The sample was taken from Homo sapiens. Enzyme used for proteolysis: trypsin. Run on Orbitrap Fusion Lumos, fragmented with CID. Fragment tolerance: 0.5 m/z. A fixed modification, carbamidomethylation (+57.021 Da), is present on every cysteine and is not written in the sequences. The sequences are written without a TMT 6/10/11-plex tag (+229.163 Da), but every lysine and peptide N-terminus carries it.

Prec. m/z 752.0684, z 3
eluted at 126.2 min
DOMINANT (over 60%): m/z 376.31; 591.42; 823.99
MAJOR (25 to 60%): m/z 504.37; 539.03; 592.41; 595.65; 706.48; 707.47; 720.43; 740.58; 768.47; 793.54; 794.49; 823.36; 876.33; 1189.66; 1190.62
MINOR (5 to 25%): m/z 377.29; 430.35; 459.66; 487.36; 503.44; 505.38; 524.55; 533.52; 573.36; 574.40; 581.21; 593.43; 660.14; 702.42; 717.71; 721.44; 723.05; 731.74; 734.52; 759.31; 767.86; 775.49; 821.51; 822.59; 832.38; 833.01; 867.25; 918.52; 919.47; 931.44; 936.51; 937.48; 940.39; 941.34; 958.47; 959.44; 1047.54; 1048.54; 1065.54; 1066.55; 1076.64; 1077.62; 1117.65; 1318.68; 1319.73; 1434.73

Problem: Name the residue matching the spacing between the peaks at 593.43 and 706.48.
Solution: Taking the difference yields 113.05, in agreement with leucine or isoleucine (L/I), residue mass 113.08.

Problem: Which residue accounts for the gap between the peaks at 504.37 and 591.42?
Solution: The step is 87.05; serine (S) has residue mass 87.03 and matches it.

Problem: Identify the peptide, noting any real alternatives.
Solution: {"VTYLSPDAIEDTESQK": 0.99}

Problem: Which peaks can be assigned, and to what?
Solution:
  591.42 y3
  376.31 y1
  706.48 b4
  504.37 y2
  595.65 b9^2
  876.33 b14^2
  793.54 b5
  592.41 y3+i
  539.03 b8^2
  707.47 b4+i
  1189.66 b9
  720.43 y4
  794.49 b5+i
  1076.64 b8
  660.14 b10^2
  731.74 y11^2
  940.39 b15^2
  936.51 y6
  505.38 y2+i
  767.86 b12^2
  1065.54 y7
  574.40 y3-NH3
  377.29 y1+i
  721.44 y4+i
  1318.68 b10
  918.52 y6-H2O
  1047.54 y7-H2O
  832.38 b13^2
  821.51 y5
  573.36 y3-H2O
  430.35 b2
  593.43 b3
  487.36 y2-NH3
  702.42 y4-H2O
  503.44 b7^2
  533.52 y7^2
  717.71 b11^2